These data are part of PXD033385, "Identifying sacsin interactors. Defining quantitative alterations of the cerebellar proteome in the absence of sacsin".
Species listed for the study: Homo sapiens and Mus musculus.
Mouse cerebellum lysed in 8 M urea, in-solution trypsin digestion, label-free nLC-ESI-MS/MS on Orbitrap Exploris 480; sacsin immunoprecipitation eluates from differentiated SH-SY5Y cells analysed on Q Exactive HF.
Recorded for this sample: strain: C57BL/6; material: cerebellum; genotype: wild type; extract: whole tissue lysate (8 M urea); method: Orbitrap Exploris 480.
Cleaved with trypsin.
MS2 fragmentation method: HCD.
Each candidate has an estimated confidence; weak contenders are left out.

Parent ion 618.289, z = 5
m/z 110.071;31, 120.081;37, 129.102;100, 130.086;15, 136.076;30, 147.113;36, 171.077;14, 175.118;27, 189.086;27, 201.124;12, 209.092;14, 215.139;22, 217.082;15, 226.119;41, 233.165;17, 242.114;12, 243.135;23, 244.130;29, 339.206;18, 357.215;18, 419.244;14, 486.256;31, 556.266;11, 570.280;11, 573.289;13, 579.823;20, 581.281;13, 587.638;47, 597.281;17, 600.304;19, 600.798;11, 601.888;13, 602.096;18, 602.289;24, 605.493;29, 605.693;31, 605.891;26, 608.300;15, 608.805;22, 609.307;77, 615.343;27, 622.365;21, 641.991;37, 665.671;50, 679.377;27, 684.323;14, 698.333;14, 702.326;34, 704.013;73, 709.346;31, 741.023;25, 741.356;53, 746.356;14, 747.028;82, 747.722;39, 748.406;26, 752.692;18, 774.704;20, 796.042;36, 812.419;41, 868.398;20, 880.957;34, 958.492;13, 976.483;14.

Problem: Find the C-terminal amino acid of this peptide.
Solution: R = arginine.

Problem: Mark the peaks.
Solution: H immonium at 110.071 | Y immonium at 136.076 | y1 at 175.118 | internal-ES-CO at 189.086 | internal-LE-CO at 215.139 | internal-ES at 217.082 | b2-H2O at 226.119 | internal-LE at 243.135 | b2 at 244.130 | b3-H2O at 339.206 | b3 at 357.215 | y3 at 419.244 | b4 at 486.256 | b5-NH3 at 556.266 | b5 at 573.289 | y9^2+ at 579.823 | y14^3+ at 587.638 | prec-CH4SO^5+ at 605.493 | prec-CH4SO^5+ iso1 at 605.693 | prec-CH4SO^5+ iso2 at 605.891 | y10^2+ at 615.343 | y15^3+ at 641.991 | y16^3+ at 665.671 | y11^2+ at 679.377 | b6-H2O at 684.323 | b6 at 702.326 | y17^3+ at 704.013 | y18^3+ at 747.028 | y19^3+ at 796.042 | y13^2+ at 812.419 | y14^2+ at 880.957

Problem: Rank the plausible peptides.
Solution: DKLESEM(ox)EDAYHEHQANLLRQDLMR
Certainty: almost certain

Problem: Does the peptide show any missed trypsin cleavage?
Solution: Yes, 2; the enzyme did not cut after K2 and R20.

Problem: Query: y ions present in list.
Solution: y1, y3, y9, y10, y11, y13, y14, y15, y16, y17, y18 and y19.

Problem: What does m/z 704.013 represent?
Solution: m/z 704.013, ion y17^3+, the last 17 residues (DAYHEHQANLLRQDLMR), charge 3+.